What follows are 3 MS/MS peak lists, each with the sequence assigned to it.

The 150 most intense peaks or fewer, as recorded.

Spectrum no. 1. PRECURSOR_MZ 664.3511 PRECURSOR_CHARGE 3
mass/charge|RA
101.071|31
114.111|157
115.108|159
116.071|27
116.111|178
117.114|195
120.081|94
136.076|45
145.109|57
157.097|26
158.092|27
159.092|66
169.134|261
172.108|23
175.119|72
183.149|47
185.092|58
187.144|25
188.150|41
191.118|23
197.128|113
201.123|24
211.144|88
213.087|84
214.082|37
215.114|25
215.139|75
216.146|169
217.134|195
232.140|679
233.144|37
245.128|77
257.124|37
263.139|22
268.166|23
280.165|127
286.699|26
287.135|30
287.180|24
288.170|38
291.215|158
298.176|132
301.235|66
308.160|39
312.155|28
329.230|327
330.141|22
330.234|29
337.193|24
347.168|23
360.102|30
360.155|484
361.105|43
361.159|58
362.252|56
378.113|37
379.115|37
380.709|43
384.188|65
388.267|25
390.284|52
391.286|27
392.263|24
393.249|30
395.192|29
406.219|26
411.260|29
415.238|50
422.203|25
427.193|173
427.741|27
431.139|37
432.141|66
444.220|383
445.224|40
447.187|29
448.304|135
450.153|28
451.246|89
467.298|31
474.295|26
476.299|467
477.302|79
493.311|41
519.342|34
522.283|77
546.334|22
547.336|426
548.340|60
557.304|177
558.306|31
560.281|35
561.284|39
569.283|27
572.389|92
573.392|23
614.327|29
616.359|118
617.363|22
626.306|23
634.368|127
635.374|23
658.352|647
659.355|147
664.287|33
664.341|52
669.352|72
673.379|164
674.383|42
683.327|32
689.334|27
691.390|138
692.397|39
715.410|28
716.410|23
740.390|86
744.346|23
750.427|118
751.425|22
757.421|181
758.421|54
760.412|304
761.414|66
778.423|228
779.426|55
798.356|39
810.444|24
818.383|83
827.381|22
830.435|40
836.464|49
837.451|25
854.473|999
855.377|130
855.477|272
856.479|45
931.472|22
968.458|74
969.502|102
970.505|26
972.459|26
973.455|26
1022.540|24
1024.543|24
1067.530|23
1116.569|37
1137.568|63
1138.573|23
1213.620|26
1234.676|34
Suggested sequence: [+144.1021]-AIFASGSPFDPVTLPDGR
Confidence: 0.99
PTMs: an iTRAQ 4-plex tag on the N-terminus | Explained intensity: 79% | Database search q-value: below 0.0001 | Organism: Mus musculus
Assignments:
854.47	y8
232.14	y2
658.35	y6
360.16	internal PFD
476.30	b3
547.34	b4
444.22	y4
329.23	b2
760.41	b7-18
855.48	y8 M+1
169.13	internal PV-28
778.42	b7
117.11	tag reporter
217.13	internal PF-28
757.42	y7
116.11	tag reporter
557.30	y5
427.19	y4-17
216.15	b1
673.38	b6-18
115.11	tag reporter
114.11	tag reporter
659.36	y6 M+1
691.39	b6
448.30	a3
298.18	internal PVT
634.37	b5
280.17	internal PVT-18
616.36	b5-18
750.43	a7
197.13	internal PV
969.50	y9
120.08	imm. F
211.14	internal LP
740.39	y7-17
213.09	internal DP
477.30	b3 M+1
245.13	internal PF
215.14	internal TL
175.12	y1
301.24	a2
761.41	b7-18 M+1
1137.57	b10
548.34	b4 M+1
361.16	internal PFD M+1
185.09	internal SP
145.11	intact tag
779.43	b7 M+1
758.42	y7 M+1
836.46	y8-18
183.15	internal LP-28
856.48	y8 M+2
674.38	b6-18 M+1
188.15	a1
445.22	y4 M+1
692.40	b6 M+1
1116.57	y10
233.14	y2 M+1
519.34	a4
558.31	y5 M+1
447.19	internal SPFD
411.26	internal PVTL
330.23	b2 M+1
312.16	internal DPV
158.09	y1-17
427.74	y8^2+
970.51	y9 M+1
1213.62	y11
157.10	internal SP-28
187.14	internal TL-28
837.45	y8-17
215.11	y2-17
201.12	internal VT
1022.54	b9
347.17	y3
1138.57	b10 M+1
635.37	b5 M+1
330.14	y3-17
751.43	a7 M+1
617.36	b5-18 M+1

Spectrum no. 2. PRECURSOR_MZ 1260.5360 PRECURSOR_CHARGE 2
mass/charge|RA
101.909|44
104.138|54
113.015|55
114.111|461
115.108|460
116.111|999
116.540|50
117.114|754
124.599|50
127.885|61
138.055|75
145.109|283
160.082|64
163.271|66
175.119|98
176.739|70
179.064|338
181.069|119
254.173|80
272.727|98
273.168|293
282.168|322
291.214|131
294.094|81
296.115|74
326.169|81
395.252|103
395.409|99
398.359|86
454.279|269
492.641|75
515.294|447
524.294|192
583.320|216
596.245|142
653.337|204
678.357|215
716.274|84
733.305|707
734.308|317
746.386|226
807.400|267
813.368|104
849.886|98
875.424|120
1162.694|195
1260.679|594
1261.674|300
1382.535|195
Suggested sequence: [+144.1021]-HLEEC[+57.0215]PLDSSLC[+57.0215]SDHSC[+57.0215]SSR
Confidence: 0.90
PTMs: an iTRAQ 4-plex tag on the N-terminus, carbamidomethylation on C5, carbamidomethylation on C12 and carbamidomethylation on C17 | Explained intensity: 53% | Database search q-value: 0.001 | Organism: Mus musculus
Assignments:
116.11	tag reporter
117.11	tag reporter
733.31	y6
114.11	tag reporter
115.11	tag reporter
282.17	b1
734.31	y6 M+1
145.11	intact tag
653.34	b4
1382.54	y12
524.29	b3
596.25	y5
813.37	b5
395.25	b2
175.12	y1
716.27	y6-17
326.17	internal PLD
254.17	a1

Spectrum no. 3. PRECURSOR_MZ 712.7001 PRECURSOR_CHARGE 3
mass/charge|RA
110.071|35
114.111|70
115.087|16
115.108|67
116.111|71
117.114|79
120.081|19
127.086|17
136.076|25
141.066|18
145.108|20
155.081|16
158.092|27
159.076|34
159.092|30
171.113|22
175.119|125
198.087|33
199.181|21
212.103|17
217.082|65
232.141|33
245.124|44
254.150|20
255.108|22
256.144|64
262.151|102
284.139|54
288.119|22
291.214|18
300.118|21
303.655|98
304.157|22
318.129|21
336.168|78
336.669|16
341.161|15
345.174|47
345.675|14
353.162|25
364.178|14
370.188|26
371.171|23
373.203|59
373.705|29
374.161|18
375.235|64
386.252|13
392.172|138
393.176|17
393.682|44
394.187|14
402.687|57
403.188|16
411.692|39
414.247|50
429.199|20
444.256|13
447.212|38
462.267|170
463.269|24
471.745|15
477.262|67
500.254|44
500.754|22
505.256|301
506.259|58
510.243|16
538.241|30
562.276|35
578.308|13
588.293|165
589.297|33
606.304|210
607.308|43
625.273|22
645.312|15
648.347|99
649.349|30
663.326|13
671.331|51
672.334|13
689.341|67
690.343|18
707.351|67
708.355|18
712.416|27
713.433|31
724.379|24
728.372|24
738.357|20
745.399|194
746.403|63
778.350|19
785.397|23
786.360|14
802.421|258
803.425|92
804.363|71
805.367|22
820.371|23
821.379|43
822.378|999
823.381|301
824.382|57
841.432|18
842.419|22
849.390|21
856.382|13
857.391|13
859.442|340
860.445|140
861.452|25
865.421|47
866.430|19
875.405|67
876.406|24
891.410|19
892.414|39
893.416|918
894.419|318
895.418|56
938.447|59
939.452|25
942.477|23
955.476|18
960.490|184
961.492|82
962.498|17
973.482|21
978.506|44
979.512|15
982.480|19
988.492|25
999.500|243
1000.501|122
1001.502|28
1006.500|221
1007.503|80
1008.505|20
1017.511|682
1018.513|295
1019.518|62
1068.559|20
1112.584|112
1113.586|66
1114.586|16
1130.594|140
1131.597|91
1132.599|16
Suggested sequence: [+144.1021]-SC[+57.0215]LTTDALLGTGGPWSISR
Confidence: 0.99
PTMs: an iTRAQ 4-plex tag on the N-terminus and carbamidomethylation on C2 | Explained intensity: 87% | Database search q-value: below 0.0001 | Organism: Mus musculus
Assignments:
822.38	b6
893.42	b7
1017.51	y10
859.44	y8
894.42	b7 M+1
505.26	b3
823.38	b6 M+1
1018.51	y10 M+1
802.42	y7
999.50	y10-18
1006.50	b8
606.30	b4
745.40	y6
960.49	y9
462.27	y4
588.29	b4-18
860.45	y8 M+1
1130.59	y11
392.17	b2
175.12	y1
1000.50	y10-18 M+1
1112.58	y11-18
262.15	y2
648.35	y5
803.43	y7 M+1
1131.60	y11 M+1
961.49	y9 M+1
1007.50	b8 M+1
117.11	tag reporter
116.11	tag reporter
804.36	b6-18
114.11	tag reporter
115.11	tag reporter
875.41	b7-18
477.26	a3
689.34	b5-18
707.35	b5
1113.59	y11-18 M+1
217.08	internal TD
256.14	internal PW-28
375.24	y3
746.40	y6 M+1
1019.52	y10 M+2
373.20	y6^2+
506.26	b3 M+1
824.38	b6 M+2
895.42	b7 M+2
284.14	internal PW
865.42	a7
500.25	y10-18^2+
245.12	y2-17
978.51	a8
607.31	b4 M+1
159.08	internal GT
232.14	b1
589.30	b4-18 M+1
649.35	y5 M+1
159.09	imm. W
373.71	y6^2+ M+1
1001.50	y10-18 M+2
158.09	y1-17
988.49	b8-18
353.16	internal PWS-18
861.45	y8 M+2
876.41	b7-18 M+1
728.37	y6-17
463.27	y4 M+1
785.40	y7-17
942.48	y9-18
371.17	internal PWS
500.75	y10-18^2+ M+1
805.37	b6-18 M+1
288.12	internal TDA
842.42	y8-17
171.11	internal LG
318.13	internal TTD
300.12	internal TTD-18
1008.51	b8 M+2
145.11	intact tag
866.43	a7 M+1
141.07	internal GT-18
708.36	b5 M+1
374.16	b2-18
690.34	b5-18 M+1
841.43	y8-18
212.10	internal GGP
393.18	b2 M+1
962.50	y9 M+2
127.09	internal GP-28
155.08	internal GP
1114.59	y11-18 M+2
1132.60	y11 M+2
341.16	internal GPW
979.51	a8 M+1
471.75	y9-18^2+
364.18	a2
444.26	y4-18
578.31	a4

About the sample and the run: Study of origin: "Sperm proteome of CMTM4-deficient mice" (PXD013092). This sample is of Mus musculus origin. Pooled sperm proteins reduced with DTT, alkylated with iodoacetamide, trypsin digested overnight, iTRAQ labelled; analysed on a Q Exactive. Sample details: material: sperm; itraq mix: Cmtm4 knockout and wild type. Digestion enzyme: trypsin. The peptides were measured on Q Exactive.